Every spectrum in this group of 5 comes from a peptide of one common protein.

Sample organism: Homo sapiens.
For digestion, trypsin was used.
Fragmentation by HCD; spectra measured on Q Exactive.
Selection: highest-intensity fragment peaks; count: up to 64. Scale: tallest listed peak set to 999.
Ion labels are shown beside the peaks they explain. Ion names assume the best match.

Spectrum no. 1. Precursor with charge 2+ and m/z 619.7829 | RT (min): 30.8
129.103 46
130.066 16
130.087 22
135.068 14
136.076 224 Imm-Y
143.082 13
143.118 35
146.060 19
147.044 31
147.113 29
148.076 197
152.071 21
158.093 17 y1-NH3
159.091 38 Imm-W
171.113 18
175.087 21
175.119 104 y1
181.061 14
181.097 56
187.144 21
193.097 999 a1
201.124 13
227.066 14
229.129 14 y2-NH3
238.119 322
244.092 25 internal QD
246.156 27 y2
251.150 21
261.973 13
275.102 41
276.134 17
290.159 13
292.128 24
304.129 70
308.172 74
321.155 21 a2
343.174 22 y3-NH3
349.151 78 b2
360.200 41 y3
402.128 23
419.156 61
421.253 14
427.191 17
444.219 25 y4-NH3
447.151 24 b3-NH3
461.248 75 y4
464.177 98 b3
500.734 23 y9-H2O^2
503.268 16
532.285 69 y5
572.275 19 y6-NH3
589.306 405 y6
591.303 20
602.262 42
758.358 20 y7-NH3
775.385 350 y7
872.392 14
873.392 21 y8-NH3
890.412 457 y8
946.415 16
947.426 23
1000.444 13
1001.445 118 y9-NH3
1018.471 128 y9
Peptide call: [Carbamidomethyl]-YQDWGATNAR
Estimated confidence: high

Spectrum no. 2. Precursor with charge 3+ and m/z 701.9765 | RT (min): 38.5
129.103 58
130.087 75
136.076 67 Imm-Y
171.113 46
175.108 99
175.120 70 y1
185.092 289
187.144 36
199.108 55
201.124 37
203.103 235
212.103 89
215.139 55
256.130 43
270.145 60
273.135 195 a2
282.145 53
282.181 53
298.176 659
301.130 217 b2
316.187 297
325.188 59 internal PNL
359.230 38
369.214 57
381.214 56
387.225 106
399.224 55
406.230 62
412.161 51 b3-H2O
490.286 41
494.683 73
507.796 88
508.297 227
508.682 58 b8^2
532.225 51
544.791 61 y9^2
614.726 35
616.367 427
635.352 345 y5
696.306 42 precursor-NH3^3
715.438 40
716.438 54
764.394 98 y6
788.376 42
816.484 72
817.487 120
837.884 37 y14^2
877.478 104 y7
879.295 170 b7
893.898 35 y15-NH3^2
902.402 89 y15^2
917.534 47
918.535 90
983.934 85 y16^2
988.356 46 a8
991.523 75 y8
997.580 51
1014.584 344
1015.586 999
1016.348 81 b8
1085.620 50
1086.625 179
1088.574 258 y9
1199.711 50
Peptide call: HYEC[Carbamidomethyl]SSDHPNLQ[Deamidated]PYLSR
Estimated confidence: very high

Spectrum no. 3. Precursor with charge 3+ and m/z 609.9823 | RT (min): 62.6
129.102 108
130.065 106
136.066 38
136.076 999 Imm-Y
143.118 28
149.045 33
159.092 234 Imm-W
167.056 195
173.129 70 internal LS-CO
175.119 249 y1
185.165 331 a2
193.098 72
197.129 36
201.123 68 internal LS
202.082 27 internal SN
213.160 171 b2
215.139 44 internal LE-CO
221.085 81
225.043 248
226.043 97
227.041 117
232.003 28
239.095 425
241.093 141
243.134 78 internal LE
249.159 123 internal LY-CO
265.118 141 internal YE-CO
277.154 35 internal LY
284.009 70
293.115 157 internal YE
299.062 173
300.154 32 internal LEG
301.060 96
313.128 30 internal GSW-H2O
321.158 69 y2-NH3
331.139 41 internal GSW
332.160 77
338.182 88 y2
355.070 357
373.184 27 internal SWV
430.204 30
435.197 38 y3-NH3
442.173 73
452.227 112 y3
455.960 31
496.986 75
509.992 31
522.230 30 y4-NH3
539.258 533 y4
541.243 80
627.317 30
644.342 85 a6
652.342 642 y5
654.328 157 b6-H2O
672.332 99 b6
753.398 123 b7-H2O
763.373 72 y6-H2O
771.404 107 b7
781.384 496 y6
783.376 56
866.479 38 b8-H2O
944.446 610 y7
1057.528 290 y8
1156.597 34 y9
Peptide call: VLEGSWVLYELSNYR
Estimated confidence: very high

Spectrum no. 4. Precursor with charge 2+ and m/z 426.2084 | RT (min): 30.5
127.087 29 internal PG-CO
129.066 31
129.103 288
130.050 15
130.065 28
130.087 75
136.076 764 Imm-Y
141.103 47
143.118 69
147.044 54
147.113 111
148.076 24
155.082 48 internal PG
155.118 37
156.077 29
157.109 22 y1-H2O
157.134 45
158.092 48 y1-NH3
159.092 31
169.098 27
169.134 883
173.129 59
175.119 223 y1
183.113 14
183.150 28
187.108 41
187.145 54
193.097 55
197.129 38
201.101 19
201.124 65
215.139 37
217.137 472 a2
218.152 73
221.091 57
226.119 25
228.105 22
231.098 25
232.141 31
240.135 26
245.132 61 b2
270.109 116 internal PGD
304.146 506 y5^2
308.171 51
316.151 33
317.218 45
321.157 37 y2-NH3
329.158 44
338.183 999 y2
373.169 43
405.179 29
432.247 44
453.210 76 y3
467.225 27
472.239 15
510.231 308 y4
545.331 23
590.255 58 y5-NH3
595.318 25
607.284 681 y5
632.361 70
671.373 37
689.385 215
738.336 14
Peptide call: LMPGDYR
Estimated confidence: very high

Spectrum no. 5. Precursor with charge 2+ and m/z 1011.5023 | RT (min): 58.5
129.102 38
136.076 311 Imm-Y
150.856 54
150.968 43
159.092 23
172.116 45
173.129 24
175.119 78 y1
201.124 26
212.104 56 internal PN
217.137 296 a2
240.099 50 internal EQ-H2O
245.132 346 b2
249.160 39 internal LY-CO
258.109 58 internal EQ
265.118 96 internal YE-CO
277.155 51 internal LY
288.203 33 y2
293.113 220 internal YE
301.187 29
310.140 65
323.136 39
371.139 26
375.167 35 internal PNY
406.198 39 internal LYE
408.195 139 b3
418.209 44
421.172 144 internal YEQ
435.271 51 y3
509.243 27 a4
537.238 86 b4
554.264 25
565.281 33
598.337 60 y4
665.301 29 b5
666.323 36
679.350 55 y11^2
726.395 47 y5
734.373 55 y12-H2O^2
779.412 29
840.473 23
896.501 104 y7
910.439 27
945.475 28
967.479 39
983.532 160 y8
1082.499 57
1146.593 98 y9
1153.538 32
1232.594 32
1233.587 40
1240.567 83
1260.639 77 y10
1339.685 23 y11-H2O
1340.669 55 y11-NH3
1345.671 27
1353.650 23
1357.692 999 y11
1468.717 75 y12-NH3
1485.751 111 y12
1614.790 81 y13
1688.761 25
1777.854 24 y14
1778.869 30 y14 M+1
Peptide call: MLYEQPNYSGLQYFLR
Estimated confidence: very high

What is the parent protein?
Gamma-crystallin D (CRYGD, P07320).

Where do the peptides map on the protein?
HYECSSDHPNLQPYLSR (16-32), MLYEQPNYSGLQYFLR (44-59), VLEGSWVLYELSNYR (126-140), LMPGDYR (146-152), YQDWGATNAR (154-163).

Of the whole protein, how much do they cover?
37%, that is 65 of 174 residues.